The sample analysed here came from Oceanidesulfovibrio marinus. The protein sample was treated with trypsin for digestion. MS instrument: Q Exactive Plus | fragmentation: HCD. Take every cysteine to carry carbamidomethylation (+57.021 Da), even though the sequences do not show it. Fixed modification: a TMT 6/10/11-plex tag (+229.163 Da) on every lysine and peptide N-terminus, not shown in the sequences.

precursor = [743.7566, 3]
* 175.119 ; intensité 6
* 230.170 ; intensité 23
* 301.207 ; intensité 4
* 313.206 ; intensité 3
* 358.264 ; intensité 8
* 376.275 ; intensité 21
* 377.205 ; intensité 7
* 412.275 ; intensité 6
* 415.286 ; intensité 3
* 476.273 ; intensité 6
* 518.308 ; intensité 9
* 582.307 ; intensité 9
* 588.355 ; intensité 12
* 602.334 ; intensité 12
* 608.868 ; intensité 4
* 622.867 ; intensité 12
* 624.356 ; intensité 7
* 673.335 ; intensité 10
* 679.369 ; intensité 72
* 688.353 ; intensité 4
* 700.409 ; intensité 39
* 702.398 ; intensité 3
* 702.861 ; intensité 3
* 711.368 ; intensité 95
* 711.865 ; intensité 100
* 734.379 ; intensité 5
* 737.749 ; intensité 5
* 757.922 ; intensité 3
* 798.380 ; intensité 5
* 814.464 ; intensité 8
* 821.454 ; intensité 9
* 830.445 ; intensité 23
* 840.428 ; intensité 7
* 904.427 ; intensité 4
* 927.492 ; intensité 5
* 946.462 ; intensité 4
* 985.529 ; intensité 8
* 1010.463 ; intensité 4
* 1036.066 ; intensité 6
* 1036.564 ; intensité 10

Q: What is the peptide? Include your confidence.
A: ASVDLN(+0.98)GKPWNPDK 99%

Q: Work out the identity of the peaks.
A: {"y1": 376.28, "y3": 588.36, "y4": 702.40, "y6": 985.53, "y8++": 700.41, "y9++": 757.92, "y10++": 814.46, "b1": 301.21, "b4": 602.33, "b6": 830.45, "b8++": 622.87, "b11++": 821.45, "b13++": 927.49, "y1-H2O": 358.26, "p-H2O+++": 737.75, "tag ion": 230.17}

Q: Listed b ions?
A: b1, b4, b6, b8, b11 and b13.

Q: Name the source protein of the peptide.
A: Formate dehydrogenase-N subunit alpha (fdnG, A0ABX6NIA5), residues 770 to 783.